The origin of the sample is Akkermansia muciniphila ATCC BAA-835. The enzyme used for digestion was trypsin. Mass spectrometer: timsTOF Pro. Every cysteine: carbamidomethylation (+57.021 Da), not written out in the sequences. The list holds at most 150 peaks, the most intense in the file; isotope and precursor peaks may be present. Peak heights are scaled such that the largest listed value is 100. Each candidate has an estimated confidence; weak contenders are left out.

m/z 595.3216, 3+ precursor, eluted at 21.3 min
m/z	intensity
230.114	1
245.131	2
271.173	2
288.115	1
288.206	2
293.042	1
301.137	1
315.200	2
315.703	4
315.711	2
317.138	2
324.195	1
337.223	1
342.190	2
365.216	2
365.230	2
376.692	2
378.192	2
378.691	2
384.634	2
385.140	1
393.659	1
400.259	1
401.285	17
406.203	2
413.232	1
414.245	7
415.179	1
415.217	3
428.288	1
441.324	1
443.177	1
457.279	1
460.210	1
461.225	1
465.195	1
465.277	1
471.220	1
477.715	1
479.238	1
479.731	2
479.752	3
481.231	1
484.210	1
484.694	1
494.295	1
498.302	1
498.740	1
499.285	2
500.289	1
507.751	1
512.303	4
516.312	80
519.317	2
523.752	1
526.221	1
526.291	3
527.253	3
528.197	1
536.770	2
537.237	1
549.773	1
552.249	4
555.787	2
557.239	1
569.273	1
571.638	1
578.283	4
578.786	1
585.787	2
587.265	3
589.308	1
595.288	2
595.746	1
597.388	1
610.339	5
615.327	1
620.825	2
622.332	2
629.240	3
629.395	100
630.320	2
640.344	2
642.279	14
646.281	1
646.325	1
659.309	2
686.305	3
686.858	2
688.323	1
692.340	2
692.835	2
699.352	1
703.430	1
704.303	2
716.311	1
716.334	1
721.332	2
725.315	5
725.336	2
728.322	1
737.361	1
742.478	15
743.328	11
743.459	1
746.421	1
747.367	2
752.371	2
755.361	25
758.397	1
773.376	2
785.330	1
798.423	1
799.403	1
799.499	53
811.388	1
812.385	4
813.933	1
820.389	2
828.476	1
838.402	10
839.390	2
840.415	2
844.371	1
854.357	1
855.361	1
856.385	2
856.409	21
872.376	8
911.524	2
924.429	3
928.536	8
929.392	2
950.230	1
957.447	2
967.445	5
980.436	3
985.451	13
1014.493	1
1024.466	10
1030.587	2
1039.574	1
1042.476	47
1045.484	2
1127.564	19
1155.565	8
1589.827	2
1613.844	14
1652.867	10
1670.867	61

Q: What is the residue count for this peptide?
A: The peptide has 16 residues.

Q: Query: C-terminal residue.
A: It is arginine (R).

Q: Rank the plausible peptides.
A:
1. IGSRPEDTEGLIDLLR 0.99

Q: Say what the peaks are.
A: 288.206 y2+ | 401.285 y3+ | 516.312 y4+ | 629.395 y5+ | 315.200 y5++ | 742.478 y6+ | 799.499 y7+ | 400.259 y7++ | 928.536 y8+ | 1613.844 y14+ | 1670.867 y15+ | 414.245 b4+ | 640.344 b6+ | 755.361 b7+ | 378.192 b7++ | 856.409 b8+ | 985.451 b9+ | 1042.476 b10+ | 1155.565 b11+ | 578.283 b11++ | 692.340 b13++ | 271.173 y2-NH3+ | 498.302 y4-H2O+ | 499.285 y4-NH3+ | 911.524 y8-NH3+ | 798.423 y14-H2O++ | 1652.867 y15-H2O+ | 622.332 b6-H2O+ | 737.361 b7-H2O+ | 838.402 b8-H2O+ | 839.390 b8-NH3+ | 967.445 b9-H2O+ | 1024.466 b10-H2O+ | 569.273 b11-H2O++ | 1127.564 a11+ | 589.308 parent-H2O+++ | 443.177 internal-PEDT | 629.240 internal-PEDTEG | 378.691 b7++ 13C | 500.289 y4-NH3+ 13C | 578.786 b11++ 13C

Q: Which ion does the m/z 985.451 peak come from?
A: m/z 985.451: b9+, the first 9 residues (IGSRPEDTE), charge 1+.

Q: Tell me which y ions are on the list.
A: y2, y3, y4, y5, y6, y7, y8, y14 and y15.

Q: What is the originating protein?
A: Phosphoesterase RecJ domain protein (Amuc_0750, B2UQ51), residues 241 to 256.

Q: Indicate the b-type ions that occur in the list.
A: b4, b6, b7, b8, b9, b10, b11 and b13.